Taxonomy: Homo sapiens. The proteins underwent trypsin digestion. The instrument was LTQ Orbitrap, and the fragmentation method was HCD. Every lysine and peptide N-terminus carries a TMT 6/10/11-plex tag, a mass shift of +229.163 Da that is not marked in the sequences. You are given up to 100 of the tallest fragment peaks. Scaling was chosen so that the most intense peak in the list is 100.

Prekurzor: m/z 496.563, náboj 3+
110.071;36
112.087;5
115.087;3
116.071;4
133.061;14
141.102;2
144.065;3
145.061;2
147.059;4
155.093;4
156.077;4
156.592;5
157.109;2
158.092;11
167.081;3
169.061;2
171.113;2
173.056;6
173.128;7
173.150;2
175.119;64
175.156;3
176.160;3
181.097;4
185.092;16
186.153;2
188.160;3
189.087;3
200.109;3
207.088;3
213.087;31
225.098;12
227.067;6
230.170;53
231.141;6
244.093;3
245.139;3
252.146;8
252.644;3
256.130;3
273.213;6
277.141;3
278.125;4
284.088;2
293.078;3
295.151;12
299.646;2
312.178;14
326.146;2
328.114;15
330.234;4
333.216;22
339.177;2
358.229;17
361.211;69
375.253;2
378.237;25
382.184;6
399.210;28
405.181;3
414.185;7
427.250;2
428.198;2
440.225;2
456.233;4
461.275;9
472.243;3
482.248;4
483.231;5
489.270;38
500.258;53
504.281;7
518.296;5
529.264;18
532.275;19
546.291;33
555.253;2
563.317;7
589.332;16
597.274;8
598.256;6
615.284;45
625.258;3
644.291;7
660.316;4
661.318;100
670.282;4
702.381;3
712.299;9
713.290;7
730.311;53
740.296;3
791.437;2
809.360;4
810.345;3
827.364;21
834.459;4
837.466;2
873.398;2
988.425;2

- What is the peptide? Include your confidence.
  MQGDPDDTSHR (very high)

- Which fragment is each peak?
  110.071 -> imm. H; 112.087 -> imm. R-NH3; 145.061 -> GD-CO internal; 156.592 -> y2 2+; 157.109 -> y1-H2O; 158.092 -> y1-NH3; 173.056 -> GD internal; 175.119 -> y1; 185.092 -> DP-CO internal; 189.087 -> TS internal; 200.109 -> y3 2+; 207.088 -> SH-H2O internal; 213.087 -> DP internal; 225.098 -> SH internal; 230.170 -> whole tag; 295.151 -> y2-NH3; 312.178 -> y2; 326.146 -> TSH internal; 328.114 -> DPD internal; 333.216 -> a1; 361.211 -> b1; 382.184 -> y3-NH3; 399.210 -> y3; 405.181 -> y7-H2O 2+; 414.185 -> y7 2+; 461.275 -> a2; 472.243 -> b2-NH3; 482.248 -> y4-H2O; 483.231 -> y4-NH3; 489.270 -> b2; 500.258 -> y4; 518.296 -> a3; 529.264 -> b3-NH3; 546.291 -> b3; 597.274 -> y5-H2O; 598.256 -> y5-NH3; 615.284 -> y5; 644.291 -> b4-NH3; 661.318 -> b4; 712.299 -> y6-H2O; 713.290 -> y6-NH3; 730.311 -> y6; 809.360 -> y7-H2O; 810.345 -> y7-NH3; 827.364 -> y7; 873.398 -> b6; 988.425 -> b7